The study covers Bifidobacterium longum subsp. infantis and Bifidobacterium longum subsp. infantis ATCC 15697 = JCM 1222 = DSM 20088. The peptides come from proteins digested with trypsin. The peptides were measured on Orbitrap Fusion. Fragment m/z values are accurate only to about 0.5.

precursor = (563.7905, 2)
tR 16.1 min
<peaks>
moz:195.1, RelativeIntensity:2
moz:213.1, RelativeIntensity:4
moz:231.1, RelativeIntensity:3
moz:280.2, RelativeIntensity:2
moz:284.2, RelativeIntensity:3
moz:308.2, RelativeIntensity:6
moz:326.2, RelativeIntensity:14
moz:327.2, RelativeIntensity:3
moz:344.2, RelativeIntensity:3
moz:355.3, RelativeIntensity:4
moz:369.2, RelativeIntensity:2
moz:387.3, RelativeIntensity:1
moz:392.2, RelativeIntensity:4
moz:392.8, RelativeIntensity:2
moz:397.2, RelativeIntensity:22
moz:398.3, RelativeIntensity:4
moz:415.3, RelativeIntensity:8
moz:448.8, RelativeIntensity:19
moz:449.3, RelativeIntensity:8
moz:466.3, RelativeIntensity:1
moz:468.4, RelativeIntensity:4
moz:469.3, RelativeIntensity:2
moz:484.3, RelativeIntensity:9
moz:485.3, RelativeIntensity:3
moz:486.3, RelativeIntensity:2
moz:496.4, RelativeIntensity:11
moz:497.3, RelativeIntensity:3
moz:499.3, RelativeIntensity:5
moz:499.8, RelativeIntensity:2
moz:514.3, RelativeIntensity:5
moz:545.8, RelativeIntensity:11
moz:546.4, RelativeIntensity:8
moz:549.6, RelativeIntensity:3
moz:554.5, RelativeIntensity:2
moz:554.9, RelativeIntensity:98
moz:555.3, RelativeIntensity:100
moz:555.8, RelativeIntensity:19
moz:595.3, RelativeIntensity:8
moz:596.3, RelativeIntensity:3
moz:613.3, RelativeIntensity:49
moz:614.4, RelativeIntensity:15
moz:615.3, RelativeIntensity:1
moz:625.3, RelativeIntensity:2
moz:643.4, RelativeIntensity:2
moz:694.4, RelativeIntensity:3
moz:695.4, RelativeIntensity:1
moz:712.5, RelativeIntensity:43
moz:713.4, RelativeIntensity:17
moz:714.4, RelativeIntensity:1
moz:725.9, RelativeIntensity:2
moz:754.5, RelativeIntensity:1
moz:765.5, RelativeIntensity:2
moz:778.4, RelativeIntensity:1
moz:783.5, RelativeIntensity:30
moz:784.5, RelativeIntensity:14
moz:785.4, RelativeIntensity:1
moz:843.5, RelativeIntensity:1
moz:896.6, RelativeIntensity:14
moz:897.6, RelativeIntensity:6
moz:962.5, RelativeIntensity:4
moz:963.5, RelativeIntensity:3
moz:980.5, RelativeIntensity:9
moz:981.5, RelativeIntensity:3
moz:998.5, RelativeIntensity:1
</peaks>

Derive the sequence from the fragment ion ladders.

Converting the precursor at m/z 563.7905 (2+) to neutral mass gives 1125.566 Da.

The y ladder begins at 19.018 (water plus a proton) and is read from the C-terminus:
y2 284.2: +265.2 = a gap that may be H + K/Q (this step gives no order)
y3 355.3: +71.1 = A
y4 484.3: +129.0 = E
y5 613.3: +129.0 = E
y6 712.5: +99.2 = V
y7 783.5: +71.0 = A
y8 896.6: +113.1 = L/I
Final y -> MH+: 230.0 = a gap that may be D + D, or E + T, or M + V (this step gives no order)

Series: b; read from: N-terminus; start: a proton (1.007):
b2 231.1: +230.1 = a gap that may be D + D, or E + T, or M + V (this step gives no order)
b3 344.2: +113.1 = L/I
b4 415.3: +71.1 = A
b5 514.3: +99.0 = V
b6 643.4: +129.1 = E
b8 843.5: +200.1 = a gap that may be A + E, or C + P, or L/I + S, or T + V (this step gives no order)
b9 980.5: +137.0 = H
Gap from the last b ion to MH+ - H2O: 128.1 = K/Q

That gives <230.1>LAVEEAH(K/Q); these steps do not settle the rest. L = Leu or Ile.

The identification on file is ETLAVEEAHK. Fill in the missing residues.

ET weighs 230.090, for the gap of 230.1.
The peptide's calculated mass is 1125.567 Da.

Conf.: almost certain, 99%
Peak assignments: b2-18 (213.1), b2 (231.1), y2 (284.2), b3-18 (326.2), b3 (344.2), y3 (355.3), y7^2 (392.2), b4-18 (397.2), b4 (415.3), y8^2 (448.8), y4 (484.3), y4 M+1 (485.3), b5-18 (496.4), b5-18 M+1 (497.3), y9^2 (499.3), b5 (514.3), prec-18^2 (554.9), y5-18 (595.3), y5 (613.3), y5 M+1 (614.4), b6-18 (625.3), b6 (643.4), y6-18 (694.4), y6 (712.5), y6 M+1 (713.4), b7-18 (754.5), y7-18 (765.5), y7 (783.5), y7 M+1 (784.5), b8 (843.5), y8 (896.6), y8 M+1 (897.6), b9-18 (962.5), b9-18 M+1 (963.5), b9 (980.5), b9 M+1 (981.5)